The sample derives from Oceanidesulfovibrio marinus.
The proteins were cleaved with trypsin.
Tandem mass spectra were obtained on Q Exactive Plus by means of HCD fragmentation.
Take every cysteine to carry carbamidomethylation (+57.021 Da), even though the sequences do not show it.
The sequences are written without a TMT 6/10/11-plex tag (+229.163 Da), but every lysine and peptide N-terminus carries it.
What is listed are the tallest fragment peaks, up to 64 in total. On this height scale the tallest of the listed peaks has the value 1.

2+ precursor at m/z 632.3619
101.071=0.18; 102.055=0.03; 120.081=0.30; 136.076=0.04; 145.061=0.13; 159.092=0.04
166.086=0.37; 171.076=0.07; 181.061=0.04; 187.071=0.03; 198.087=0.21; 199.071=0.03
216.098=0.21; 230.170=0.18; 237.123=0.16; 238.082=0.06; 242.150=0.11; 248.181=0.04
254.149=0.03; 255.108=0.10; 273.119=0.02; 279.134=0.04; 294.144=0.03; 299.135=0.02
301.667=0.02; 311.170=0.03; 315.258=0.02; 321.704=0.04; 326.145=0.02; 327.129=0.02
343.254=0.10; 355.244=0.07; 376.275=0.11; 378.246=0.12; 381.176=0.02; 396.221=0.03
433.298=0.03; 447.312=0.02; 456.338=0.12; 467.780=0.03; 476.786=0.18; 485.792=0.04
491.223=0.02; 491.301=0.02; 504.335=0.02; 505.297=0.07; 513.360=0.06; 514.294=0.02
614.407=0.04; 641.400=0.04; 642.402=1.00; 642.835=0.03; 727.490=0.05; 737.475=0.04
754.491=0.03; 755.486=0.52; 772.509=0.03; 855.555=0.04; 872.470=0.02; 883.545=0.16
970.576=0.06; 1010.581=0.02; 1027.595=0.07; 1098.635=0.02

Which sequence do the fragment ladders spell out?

Converting the precursor at m/z 632.3619 (2+) to neutral mass gives 1262.709 Da.

For the y series, read from the C-terminus and start from water plus a proton (19.018):
y1 166.086: +147.068 = F
y2 237.123: +71.037 = A
y3 294.144: +57.021 = G
y4 381.176: +87.032 = S
What remains between the final y ion and the whole peptide (MH+)? 882.54 = a stretch that the mass alone does not identify

Reading the b ions from the N-terminus, with a proton (1.007) as the start:
b1 343.254: +342.247 = L/I with the terminal +229.16
b2 456.338: +113.084 = L/I
b3 513.360: +57.022 = G
b4 642.402: +129.042 = E
b5 755.486: +113.084 = L/I
b6 883.545: +128.059 = Q
b7 970.576: +87.031 = S
b8 1027.595: +57.019 = G
b9 1098.635: +71.040 = A
What is left from the last b ion to MH+ less water: 147.07 = F

The peptide that matches is ILGEIQSGAF, with a calculated mass of 1262.707 Da. These steps cannot tell L from I.

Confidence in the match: almost certain, 99%
Matched peaks: 166.086 = y1, 237.123 = y2, 294.144 = y3, 381.176 = y4, 343.254 = b1, 456.338 = b2, 513.360 = b3, 642.402 = b4, 755.486 = b5, 883.545 = b6, 970.576 = b7, 1027.595 = b8, 1098.635 = b9, 491.223 = y5-H2O, 737.475 = b5-H2O, 315.258 = a1, 614.407 = a4, 727.490 = a5, 855.555 = a6, 145.061 = int SG, 187.071 = int GE, 198.087 = int QS-H2O, 216.098 = int QS, 242.150 = int IQ, 255.108 = int QSG-H2O, 273.119 = int QSG, 101.071 = imm(Q), 102.055 = imm(E), 120.081 = imm(F), 230.170 = cleaved tag